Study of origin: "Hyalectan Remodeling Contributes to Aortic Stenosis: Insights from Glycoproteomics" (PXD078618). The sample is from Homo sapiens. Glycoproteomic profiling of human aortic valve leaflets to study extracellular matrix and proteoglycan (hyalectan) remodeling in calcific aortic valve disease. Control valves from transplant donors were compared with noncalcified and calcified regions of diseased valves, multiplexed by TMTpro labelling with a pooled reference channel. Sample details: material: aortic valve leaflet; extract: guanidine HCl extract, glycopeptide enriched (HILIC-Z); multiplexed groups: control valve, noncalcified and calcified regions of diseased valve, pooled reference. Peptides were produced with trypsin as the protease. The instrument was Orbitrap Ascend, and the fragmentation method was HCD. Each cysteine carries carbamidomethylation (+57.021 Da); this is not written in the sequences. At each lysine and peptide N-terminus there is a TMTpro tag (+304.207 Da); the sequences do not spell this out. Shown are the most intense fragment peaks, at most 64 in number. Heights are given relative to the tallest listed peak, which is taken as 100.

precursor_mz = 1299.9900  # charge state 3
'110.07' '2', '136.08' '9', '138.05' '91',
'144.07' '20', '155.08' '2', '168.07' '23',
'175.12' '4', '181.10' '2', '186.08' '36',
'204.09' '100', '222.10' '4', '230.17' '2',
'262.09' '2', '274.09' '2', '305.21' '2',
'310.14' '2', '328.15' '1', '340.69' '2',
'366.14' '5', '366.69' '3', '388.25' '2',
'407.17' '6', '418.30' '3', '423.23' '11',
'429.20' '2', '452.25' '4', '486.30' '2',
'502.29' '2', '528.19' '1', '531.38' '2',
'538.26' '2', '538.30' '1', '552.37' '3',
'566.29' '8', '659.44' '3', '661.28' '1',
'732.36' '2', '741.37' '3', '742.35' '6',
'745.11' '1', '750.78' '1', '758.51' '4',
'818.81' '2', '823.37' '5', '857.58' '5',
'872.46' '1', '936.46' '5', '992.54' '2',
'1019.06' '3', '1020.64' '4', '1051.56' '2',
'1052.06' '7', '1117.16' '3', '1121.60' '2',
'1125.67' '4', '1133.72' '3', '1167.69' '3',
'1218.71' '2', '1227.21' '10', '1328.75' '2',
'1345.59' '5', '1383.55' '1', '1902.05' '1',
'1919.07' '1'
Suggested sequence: LLQVVYLHSNNITK, glycosylated (about 1648 Da of glycan, composition uncertain)
Chance of being right: 0.90
Annotated peaks:
552.37,y2
418.30,b1
531.38,b2
659.44,b3
758.51,b4
857.58,b5
1020.64,b6
1133.72,b7
138.05,HexNAc fragment oxonium
144.07,HexNAc fragment oxonium
168.07,HexNAc-2H2O oxonium
186.08,HexNAc-H2O oxonium
204.09,HexNAc oxonium
366.14,HexHexNAc oxonium
528.19,Hex2HexNAc oxonium
750.78,Y0^3+
1125.67,Y0^2+
1227.21,Y1^2+
1328.75,Y2^2+
110.07,Imm-H
136.08,Imm-Y
305.21,tag ion